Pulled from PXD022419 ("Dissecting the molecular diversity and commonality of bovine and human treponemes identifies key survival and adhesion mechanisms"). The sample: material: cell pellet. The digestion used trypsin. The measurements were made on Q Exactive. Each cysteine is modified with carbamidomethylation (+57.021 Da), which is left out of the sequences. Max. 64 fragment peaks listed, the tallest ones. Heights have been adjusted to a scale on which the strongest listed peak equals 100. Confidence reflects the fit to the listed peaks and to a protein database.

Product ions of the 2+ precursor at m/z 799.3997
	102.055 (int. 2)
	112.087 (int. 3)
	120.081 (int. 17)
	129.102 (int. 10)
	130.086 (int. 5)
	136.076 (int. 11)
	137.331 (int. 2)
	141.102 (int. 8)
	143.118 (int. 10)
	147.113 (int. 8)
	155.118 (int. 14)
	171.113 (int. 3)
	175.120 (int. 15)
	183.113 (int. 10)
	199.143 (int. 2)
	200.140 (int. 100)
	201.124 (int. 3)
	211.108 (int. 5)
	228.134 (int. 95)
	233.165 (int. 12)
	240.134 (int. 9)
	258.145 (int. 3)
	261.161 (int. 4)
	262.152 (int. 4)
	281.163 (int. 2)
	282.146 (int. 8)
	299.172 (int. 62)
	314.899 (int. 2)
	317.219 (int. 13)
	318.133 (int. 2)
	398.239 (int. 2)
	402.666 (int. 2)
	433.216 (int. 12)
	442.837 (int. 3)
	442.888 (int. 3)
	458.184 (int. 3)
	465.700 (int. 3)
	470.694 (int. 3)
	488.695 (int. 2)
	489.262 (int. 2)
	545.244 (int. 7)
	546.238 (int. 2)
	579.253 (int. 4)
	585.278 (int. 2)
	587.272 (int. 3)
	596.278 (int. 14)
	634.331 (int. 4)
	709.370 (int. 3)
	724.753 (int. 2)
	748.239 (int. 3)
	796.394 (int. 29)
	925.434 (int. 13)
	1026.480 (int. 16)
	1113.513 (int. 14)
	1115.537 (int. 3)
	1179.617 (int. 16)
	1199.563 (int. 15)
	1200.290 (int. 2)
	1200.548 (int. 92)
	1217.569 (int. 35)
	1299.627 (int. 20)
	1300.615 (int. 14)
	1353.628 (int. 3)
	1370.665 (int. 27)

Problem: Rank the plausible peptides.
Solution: NIAVSSTESIYGNSR
P(correct): 0.99

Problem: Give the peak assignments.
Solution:
| m/z | ion |
|---|---|
| 200.140 | a2+ |
| 228.134 | b2+ |
| 1200.548 | y11+ |
| 299.172 | b3+ |
| 796.394 | y7+ |
| 1370.665 | y13+ |
| 1299.627 | y12+ |
| 1026.480 | y9+ |
| 175.120 | y1+ |
| 596.278 | y5+ |
| 1113.513 | y10+ |
| 925.434 | y8+ |
| 433.216 | y4+ |
| 136.076 | imm(Y) |
| 183.113 | int SI-H2O |
| 143.118 | int AV-CO |
| 240.134 | int AVS-H2O |
| 282.146 | b3-NH3+ |
| 211.108 | b2-NH3+ |
| 262.152 | y2+ |
| 579.253 | y5-NH3+ |
| 171.113 | int AV |
| 201.124 | int SI |
| 1353.628 | y13-NH3+ |
| 258.145 | int AVS |
| 709.370 | y6+ |
| 112.087 | imm(R-NH3) |
| 398.239 | b4+ |
| 281.163 | b3-H2O+ |
| 102.055 | imm(E) |

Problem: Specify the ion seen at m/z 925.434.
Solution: You are looking at y8+ at m/z 925.434, which corresponds to the last 8 residues (ESIYGNSR), charge 1+.

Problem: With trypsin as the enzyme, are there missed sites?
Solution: Missed cleavages: none.

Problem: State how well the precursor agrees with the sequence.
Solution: Referenced to the computed m/z of 799.3945, the error is +6.6 ppm.